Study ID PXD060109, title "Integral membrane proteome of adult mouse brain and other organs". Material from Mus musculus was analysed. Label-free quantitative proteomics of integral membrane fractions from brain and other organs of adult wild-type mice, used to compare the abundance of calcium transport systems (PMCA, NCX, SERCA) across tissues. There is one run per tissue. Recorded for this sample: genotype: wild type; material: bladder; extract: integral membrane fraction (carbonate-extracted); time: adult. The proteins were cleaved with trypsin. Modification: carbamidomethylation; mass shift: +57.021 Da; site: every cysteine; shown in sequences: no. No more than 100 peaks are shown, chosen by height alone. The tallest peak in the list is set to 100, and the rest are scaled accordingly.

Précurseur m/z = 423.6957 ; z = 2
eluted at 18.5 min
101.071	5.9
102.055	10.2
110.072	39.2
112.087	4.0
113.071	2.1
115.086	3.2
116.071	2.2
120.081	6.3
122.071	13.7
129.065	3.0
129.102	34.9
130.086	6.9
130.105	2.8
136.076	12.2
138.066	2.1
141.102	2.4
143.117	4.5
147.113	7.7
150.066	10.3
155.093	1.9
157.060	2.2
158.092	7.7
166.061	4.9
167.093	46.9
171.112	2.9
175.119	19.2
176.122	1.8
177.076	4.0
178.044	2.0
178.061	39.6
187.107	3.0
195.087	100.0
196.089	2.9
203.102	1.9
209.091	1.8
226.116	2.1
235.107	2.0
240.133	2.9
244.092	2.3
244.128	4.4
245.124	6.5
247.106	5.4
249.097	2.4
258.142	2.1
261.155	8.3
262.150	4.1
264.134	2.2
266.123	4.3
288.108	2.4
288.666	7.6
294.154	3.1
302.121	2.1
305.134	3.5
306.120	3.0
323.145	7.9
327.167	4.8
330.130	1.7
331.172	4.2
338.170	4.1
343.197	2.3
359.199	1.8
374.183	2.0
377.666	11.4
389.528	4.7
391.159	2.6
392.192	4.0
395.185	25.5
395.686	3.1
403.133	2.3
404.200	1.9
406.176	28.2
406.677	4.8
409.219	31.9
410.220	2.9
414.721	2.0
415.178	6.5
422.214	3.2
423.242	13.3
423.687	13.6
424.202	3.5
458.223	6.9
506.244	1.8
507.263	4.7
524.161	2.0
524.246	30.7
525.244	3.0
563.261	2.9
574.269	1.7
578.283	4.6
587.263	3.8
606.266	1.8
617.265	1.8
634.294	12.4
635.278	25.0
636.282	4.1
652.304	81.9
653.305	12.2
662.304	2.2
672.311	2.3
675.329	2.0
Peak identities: y(1) (175.12), y(2) (262.15), y(3) (409.22), y(4) (524.25), y(5) (652.30), y(6)^2 (395.19), b(2) (195.09), b(3) (323.15), y(1)-NH3 (158.09), y(2)-NH3 (245.12), y(3)-NH3 (392.19), y(5)-H2O (634.29), y(5)-NH3 (635.28), b(2)-H2O (177.08), b(3)-H2O (305.13), b(3)-NH3 (306.12), a(2) (167.09), p-NH3^2 (415.18), int(FS) (235.11), int(QD) (244.09), int(HQ) (266.12), int(QDF) (391.16), immonium Q (101.07), immonium H (110.07), immonium R-NH3 (112.09), immonium F (120.08), y(1) isotope (176.12), b(2) isotope (196.09), y(6)^2 isotope (395.69), y(3) isotope (410.22), y(4) isotope (525.24), y(5)-NH3 isotope (636.28), y(5) isotope (653.31)
First choice: GHQDFSR 0.99
Modifications: none
Cleavages seen: 6 of 6
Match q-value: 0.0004
Protein match: Cytoskeleton-associated protein 4 (Ckap4, Q8BMK4)
Observed mass: 845.377 Da
Residues whose order the peaks leave open: none